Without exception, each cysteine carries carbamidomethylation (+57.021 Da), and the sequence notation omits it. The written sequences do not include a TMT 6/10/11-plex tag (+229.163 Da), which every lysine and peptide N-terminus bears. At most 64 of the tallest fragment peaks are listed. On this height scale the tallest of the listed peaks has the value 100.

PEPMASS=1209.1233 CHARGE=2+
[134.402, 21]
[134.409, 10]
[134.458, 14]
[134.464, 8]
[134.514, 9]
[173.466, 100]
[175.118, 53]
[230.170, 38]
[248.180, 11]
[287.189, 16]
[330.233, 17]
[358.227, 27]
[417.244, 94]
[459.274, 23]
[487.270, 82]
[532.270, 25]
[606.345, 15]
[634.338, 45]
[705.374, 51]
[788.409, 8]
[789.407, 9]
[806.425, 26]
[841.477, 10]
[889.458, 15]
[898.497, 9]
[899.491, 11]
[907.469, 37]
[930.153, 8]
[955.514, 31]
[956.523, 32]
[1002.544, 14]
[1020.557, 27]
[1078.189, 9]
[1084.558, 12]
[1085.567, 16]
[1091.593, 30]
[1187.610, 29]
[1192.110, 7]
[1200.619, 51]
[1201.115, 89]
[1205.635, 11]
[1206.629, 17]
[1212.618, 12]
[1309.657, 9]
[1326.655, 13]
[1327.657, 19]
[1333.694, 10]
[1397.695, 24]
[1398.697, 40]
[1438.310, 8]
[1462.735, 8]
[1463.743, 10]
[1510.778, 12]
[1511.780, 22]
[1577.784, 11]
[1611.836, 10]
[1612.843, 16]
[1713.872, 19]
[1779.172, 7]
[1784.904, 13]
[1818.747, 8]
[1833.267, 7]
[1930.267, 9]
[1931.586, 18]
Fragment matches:
417.24,y3
1201.12,precursor-17^2 M+1
487.27,b3
175.12,y1
705.37,b5
1200.62,precursor-17^2
634.34,b4
1398.70,y13 M+1
230.17,tag ion
907.47,b7
956.52,y9 M+1
955.51,y9
1091.59,b9
1187.61,b10-18
1020.56,b8
358.23,b2
806.43,b6
532.27,y4
1397.70,y13
459.27,a3
1511.78,y14 M+1
1327.66,y12 M+1
330.23,a2
1085.57,y10 M+1
1612.84,y15 M+1
287.19,b1
889.46,b7-18
606.35,a4
1002.54,b8-18
1326.66,y12
1212.62,y11
1084.56,y10
1510.78,y14
1205.64,b10
1463.74,b12 M+1
841.48,y7
1611.84,y15
1333.69,b11
898.50,y8
1462.74,b12
788.41,b6-18
Suggested sequence: GAEFATTLANQEGGPLVDLER [99%]
Mods: only the fixed ones
Formula: C102[13C]4H170N27[15N]O36
Monoisotopic mass: 2416.2437 Da
Cleavages seen: 17 of 20
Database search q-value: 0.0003
Protein match: Clathrin heavy chain (CTHT_0072960, G0SHQ1)
Taxon: Chaetomium thermophilum

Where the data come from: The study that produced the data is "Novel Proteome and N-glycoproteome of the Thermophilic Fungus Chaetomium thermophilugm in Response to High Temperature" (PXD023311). The sample comes from Thermochaetoides thermophila. Sample details: strain: CGMCC 3.17990; material: mycelium; medium: CCM medium; time: 3 days growth; temperature: 30, 50 and 55 °C mixed in one TMT set; fraction: 11. The protease here was trypsin. Run on Q Exactive Plus, fragmented with HCD.